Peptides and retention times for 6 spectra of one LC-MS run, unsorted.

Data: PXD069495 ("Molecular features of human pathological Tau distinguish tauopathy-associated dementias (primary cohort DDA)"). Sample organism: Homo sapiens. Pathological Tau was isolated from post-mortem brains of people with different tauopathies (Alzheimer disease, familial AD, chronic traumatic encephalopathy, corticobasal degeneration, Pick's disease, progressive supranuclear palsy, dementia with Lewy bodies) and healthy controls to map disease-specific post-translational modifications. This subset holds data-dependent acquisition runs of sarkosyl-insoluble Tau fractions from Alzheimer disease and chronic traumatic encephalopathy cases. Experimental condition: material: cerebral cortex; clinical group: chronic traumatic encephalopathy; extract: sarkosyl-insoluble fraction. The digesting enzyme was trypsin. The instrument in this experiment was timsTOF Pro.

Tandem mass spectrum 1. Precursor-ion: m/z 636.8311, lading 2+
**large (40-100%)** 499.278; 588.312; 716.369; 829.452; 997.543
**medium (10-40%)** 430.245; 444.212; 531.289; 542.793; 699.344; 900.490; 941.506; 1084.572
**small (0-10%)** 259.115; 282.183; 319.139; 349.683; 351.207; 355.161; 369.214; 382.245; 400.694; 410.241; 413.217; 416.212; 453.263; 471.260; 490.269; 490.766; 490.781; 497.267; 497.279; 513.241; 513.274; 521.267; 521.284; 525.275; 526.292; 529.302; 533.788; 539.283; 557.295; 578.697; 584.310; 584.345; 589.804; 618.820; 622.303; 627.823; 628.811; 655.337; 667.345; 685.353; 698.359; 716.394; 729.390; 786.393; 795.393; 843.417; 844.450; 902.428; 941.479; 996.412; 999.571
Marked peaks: 282.183 = int. PAL, 349.683 = y7-H2O^2, 355.161 = b4-H2O, 369.214 = int. SPAL, 410.241 = int. PALQ, 413.217 = y4-NH3, 416.212 = a5, 430.245 = y4, 444.212 = b5, 490.269 = y10-H2O^2, 490.766 = y10-NH3^2, 499.278 = y10^2, 513.274 = y5-H2O, 529.302 = a6, 531.289 = y5, 533.788 = y11-H2O^2, 539.283 = b6-H2O, 542.793 = y11^2, 557.295 = b6, 584.310 = y12-H2O^2, 588.312 = y6, 627.823 = prec-H2O^2, 667.345 = b7-H2O, 685.353 = b7, 698.359 = y7-H2O, 699.344 = y7-NH3, 716.369 = y7, 829.452 = y8, 843.417 = b9, 900.490 = y9, 997.543 = y10, 1084.572 = y11
Top candidate: STSPALQGTPASR (firm, 99%)
tR = 21.6 min

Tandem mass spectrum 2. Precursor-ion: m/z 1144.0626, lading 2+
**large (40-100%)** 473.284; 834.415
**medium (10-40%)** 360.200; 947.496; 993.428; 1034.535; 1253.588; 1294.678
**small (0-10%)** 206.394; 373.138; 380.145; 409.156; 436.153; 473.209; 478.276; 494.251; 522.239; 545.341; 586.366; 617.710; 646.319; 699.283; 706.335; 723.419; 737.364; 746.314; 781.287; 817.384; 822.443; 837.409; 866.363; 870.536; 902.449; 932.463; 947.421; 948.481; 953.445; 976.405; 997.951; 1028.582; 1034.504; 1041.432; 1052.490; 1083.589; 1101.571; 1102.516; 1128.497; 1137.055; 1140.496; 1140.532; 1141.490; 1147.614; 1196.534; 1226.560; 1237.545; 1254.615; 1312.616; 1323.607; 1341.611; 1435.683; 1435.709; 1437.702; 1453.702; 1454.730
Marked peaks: 360.200 = y3, 373.138 = int. ENE, 409.156 = b4, 473.284 = y4, 522.239 = b5, 586.366 = y5, 737.364 = y6, 817.384 = y7-NH3, 834.415 = y7, 947.496 = y8, 976.405 = b9-NH3, 993.428 = b9, 1034.535 = y9, 1140.496 = b10, 1141.490 = b10 13C, 1147.614 = y10, 1253.588 = b11, 1294.678 = y11, 1323.607 = b12-NH3, 1435.683 = b13-H2O, 1453.702 = b13
Top candidate: GMYGIENEVFLSLPC[+47.9847]ILNAR (good, 90%)
tR = 102.9 min

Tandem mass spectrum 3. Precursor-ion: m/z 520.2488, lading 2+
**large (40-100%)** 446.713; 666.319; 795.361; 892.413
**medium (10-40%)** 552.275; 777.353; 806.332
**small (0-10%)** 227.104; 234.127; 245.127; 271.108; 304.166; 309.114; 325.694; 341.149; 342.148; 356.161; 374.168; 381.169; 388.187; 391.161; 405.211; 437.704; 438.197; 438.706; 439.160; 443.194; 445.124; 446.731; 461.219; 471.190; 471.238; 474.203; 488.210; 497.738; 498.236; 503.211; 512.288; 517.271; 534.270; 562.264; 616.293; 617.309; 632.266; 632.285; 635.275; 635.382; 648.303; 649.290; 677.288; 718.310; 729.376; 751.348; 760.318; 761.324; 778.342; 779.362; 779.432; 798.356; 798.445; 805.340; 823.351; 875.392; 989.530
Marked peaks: 227.104 = int. PE, 245.127 = b2, 304.166 = y2, 356.161 = b3-H2O, 374.168 = b3, 388.187 = y3-NH3, 391.161 = int. ENF, 405.211 = y3, 437.704 = y7-H2O^2, 438.197 = y7-NH3^2, 446.713 = y7^2, 471.190 = b4-NH3, 488.210 = b4, 534.270 = y4-H2O, 552.275 = y4, 635.275 = b5, 648.303 = y5-H2O, 649.290 = y5-NH3, 666.319 = y5, 718.310 = b6-H2O, 777.353 = y6-H2O, 778.342 = y6-NH3, 795.361 = y6, 875.392 = y7-NH3, 892.413 = y7
Top candidate: FPENFTER (firm, 99%)
tR = 53.0 min

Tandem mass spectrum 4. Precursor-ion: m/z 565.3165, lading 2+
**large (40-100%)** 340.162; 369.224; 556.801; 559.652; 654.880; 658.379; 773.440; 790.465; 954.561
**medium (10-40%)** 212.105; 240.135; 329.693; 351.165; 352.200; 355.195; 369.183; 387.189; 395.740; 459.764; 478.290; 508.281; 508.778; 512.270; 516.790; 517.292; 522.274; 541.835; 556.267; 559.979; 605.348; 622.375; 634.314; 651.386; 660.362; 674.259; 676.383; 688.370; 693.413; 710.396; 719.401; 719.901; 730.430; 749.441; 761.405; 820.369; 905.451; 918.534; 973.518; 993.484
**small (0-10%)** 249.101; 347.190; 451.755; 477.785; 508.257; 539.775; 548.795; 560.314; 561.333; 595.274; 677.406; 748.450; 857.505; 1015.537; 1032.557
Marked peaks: 212.105 = b2, 340.162 = b3, 352.200 = y3-NH3, 369.224 = y3, 395.740 = y7^2, 459.764 = y8^2, 508.257 = b5, 508.281 = y9-NH3^2, 508.778 = y9-NH3^2 13C, 516.790 = y9^2, 556.801 = prec-NH3^2, 605.348 = y5-NH3, 622.375 = y5, 676.383 = y6-NH3, 693.413 = y6, 761.405 = b7, 773.440 = y7-NH3, 790.465 = y7, 918.534 = y8, 1015.537 = y9-NH3, 1032.557 = y9
Top candidate: PNQPAPRPPR (firm, 99%)
tR = 2.5 min

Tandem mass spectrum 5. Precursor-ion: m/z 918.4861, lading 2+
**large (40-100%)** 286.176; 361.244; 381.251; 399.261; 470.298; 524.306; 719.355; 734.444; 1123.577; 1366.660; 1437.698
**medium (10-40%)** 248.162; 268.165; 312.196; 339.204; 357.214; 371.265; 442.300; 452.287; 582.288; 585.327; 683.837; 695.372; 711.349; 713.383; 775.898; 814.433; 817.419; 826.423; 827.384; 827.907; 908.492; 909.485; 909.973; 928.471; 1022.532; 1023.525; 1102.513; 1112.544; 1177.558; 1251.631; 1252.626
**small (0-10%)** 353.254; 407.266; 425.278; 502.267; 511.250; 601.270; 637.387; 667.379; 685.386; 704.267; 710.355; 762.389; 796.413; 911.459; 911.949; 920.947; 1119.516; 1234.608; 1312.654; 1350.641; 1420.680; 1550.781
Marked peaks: 248.162 = y2, 268.165 = b3-H2O, 286.176 = b3, 361.244 = y3, 371.265 = a4, 381.251 = b4-H2O, 399.261 = b4, 442.300 = a5, 452.287 = b5-H2O, 470.298 = b5, 524.306 = y4, 585.327 = b6, 637.387 = y5, 683.837 = y11^2, 685.386 = a7, 695.372 = b7-H2O, 710.355 = y12-H2O^2, 713.383 = b7, 719.355 = y12^2, 734.444 = y6, 775.898 = y13^2, 796.413 = b8-H2O, 814.433 = b8, 817.419 = y14-H2O^2, 826.423 = y14^2, 908.492 = y7, 909.485 = prec-H2O^2, 909.973 = prec-NH3^2, 911.459 = b9-NH3, 928.471 = b9, 1022.532 = y8, 1102.513 = b10, 1123.577 = y9, 1234.608 = y10-NH3, 1251.631 = y10, 1252.626 = y10 13C, 1312.654 = b12, 1366.660 = y11, 1420.680 = y12-NH3, 1437.698 = y12, 1550.781 = y13
Top candidate: AITIAN[+0.9840]QTNC[+71.0371]PLYITK (good, 90%) or AITIANQ[+0.9840]TNC[+71.0371]PLYITK (speculative, 10%)
The doubt is over which residue is modified.
tR = 64.1 min

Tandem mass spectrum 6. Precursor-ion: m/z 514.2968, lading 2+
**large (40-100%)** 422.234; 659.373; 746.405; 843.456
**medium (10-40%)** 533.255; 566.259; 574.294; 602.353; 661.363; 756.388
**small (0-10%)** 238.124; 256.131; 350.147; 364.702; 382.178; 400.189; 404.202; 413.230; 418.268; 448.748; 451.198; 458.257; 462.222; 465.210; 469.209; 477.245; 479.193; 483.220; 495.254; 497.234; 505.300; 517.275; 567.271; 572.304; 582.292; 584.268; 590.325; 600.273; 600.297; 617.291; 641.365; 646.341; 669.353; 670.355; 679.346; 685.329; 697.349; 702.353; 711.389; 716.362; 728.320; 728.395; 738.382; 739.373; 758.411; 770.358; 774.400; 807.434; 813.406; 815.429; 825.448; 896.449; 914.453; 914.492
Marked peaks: 256.131 = int. APS, 364.702 = y8-H2O^2, 413.230 = y9-H2O^2, 418.268 = y4, 422.234 = y9^2, 448.748 = y10-H2O^2, 483.220 = int. PSGPSG, 505.300 = y5, 602.353 = y6, 641.365 = y7-H2O, 659.373 = y7, 728.395 = y8-H2O, 746.405 = y8, 825.448 = y9-H2O, 843.456 = y9, 914.492 = y10
Top candidate: LAPSGPSGTLK (firm, 99%)
tR = 24.0 min